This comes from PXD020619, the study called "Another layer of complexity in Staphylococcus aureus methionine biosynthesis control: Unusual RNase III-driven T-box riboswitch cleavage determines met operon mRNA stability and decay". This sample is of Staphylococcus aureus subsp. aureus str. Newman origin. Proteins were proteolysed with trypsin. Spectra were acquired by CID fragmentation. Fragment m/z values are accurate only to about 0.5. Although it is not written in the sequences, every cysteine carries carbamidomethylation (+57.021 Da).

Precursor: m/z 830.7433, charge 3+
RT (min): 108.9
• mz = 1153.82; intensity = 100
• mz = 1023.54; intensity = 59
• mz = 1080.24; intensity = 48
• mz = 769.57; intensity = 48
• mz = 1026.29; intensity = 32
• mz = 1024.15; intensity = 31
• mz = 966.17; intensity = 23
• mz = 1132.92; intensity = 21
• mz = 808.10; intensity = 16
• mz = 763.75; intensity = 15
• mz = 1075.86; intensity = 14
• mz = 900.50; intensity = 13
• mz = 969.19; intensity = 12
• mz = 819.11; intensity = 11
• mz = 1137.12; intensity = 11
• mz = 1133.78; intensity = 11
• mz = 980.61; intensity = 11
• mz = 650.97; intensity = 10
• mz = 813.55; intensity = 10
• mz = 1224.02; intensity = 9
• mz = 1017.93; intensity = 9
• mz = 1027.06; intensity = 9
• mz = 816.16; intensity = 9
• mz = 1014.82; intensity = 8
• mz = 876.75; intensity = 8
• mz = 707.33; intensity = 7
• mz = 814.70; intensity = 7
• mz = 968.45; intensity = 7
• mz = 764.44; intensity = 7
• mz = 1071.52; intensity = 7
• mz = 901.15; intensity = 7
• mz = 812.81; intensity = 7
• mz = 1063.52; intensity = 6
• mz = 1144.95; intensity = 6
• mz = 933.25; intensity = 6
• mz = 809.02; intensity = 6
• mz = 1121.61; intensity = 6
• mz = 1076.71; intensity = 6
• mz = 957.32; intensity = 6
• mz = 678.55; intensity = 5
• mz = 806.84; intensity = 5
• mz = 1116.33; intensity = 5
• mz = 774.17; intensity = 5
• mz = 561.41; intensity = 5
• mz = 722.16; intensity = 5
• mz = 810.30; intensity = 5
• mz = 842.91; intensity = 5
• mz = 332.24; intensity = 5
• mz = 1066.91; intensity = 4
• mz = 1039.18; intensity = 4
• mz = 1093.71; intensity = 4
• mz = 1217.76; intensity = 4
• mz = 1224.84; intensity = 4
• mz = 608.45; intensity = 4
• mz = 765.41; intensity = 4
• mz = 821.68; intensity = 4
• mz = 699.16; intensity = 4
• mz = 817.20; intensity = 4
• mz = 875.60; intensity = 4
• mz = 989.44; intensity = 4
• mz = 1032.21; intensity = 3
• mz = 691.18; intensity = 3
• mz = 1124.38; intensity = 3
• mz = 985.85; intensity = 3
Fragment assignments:
mz,ion
678.55,y6+
650.97,y11++
707.33,y12++
900.50,y16++
966.17,y17++
1023.54,y18++
1080.24,y19++
1153.82,y20++
769.57,y20+++
332.24,b3+
763.75,y13++ or y20-H2O+++
Peptide matches:
* AIFLDMDGTILHENNQASTYTK[Label:13C(6)15N(2)] (prob. 99%)
Modifications: a heavy SILAC label on K22
Monoisotopic mass: 2489.1988 Da
Share of listed intensity explained: 45%
Backbone bonds with an ion: 8 of 21
From protein: Haloacid dehalogenase-like hydrolase (NWMN_2054, A0A0H3K9Q4)
Precursor neutral mass: 2489.208 Da